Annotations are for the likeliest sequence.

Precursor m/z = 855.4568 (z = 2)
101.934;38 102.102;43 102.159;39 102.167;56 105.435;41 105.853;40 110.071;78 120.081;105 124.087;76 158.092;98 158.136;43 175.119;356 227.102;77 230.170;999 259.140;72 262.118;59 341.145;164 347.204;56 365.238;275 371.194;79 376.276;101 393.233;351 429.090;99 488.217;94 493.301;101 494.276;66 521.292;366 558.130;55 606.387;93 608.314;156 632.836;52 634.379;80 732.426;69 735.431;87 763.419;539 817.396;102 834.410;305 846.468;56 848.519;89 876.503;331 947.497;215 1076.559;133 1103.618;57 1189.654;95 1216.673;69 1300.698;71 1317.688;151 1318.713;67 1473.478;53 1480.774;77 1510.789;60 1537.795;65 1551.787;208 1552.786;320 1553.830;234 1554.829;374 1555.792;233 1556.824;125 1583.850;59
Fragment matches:
230.170 → tag ion
763.419 → b4
521.292 → b2
175.119 → y1
393.233 → b1
876.503 → b5
834.410 → y7
365.238 → a1
947.497 → y8
341.145 → internal PEN
608.314 → y5
1317.688 → y11
120.081 → F immonium
493.301 → a2
158.092 → y1-NH3
488.217 → internal PENF
606.387 → a3
634.379 → b3
371.194 → internal QLE
227.102 → internal PE
259.140 → y2-NH3
494.276 → y4
262.118 → internal NF
347.204 → y3
Candidate sequences:
1) [+229.1629]-YQLEIPENFATR | 99%
Modifications: a TMT 6/10/11-plex tag on the N-terminus
Elemental formula: C75[13C]4H121N18[15N]O23
Intensity explained: 60%
Bond coverage: 9 of 11
Order not shown by the fragments: P6-E7, A10-T11

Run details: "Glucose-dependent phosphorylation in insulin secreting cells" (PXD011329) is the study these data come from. This one is from Rattus norvegicus. Conditions of this sample: strain: INS-1E; material: cell lysate; medium: Krebs-Ringer bicarbonate HEPES buffer; multiplexed conditions: high glucose 16.7 mM and low glucose 2.5 mM at 5, 30 and 60 min. The proteins were cleaved with trypsin. MS used: LTQ Orbitrap Elite.